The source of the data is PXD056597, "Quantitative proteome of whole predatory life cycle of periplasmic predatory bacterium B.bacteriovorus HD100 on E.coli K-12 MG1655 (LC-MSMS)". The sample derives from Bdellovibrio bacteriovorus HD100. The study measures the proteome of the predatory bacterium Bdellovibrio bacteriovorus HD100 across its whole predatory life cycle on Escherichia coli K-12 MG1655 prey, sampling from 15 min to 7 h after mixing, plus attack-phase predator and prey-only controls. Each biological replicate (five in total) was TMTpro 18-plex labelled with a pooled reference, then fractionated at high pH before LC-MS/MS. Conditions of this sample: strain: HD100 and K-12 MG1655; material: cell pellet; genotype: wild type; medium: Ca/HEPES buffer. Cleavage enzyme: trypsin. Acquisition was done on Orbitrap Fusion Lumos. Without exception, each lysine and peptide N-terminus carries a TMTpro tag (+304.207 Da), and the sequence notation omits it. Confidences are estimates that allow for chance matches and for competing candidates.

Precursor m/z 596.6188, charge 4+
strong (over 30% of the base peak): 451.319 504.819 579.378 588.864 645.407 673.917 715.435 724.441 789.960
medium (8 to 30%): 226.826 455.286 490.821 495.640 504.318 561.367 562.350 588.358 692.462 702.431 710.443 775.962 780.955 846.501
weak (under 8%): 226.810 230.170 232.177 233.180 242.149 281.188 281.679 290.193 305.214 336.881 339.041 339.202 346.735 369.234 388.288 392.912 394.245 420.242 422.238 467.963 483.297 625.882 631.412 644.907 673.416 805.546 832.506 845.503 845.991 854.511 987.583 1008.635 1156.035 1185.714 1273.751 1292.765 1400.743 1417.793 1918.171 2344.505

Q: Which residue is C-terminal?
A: Lysine (K).

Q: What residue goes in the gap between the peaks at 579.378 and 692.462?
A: Subtraction gives 113.084, which matches the residue mass of leucine or isoleucine (L/I) (113.084).

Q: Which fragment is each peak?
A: 451.319 -> y1, 579.378 -> y2, 290.193 -> y2++, 692.462 -> y3, 346.735 -> y3++, 805.546 -> y4, 420.242 -> b1, 455.286 -> b3++, 1008.635 -> b4, 504.819 -> b4++, 588.864 -> b6++, 645.407 -> b7++, 673.917 -> b8++, 724.441 -> b9++, 789.960 -> b10++, 846.501 -> b11++, 561.367 -> y2-H2O, 562.350 -> y2-NH3, 281.679 -> y2-NH3++, 715.435 -> b9-H2O++, 780.955 -> b10-H2O++, 242.149 -> IQ internal, 339.202 -> PALG internal, 305.214 -> whole tag

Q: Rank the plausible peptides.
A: DGKVPALGTMLIQK
ID confidence: 99%

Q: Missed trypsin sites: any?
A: The chain stayed uncut after K3, which makes 1.

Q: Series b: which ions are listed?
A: b1, b3, b4, b6, b7, b8, b9, b10 and b11.

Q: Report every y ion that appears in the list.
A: y1, y2, y3 and y4.

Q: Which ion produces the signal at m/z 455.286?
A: The ion b3++ gives the peak at m/z 455.286; it corresponds to the first 3 residues (DGK), charge 2+.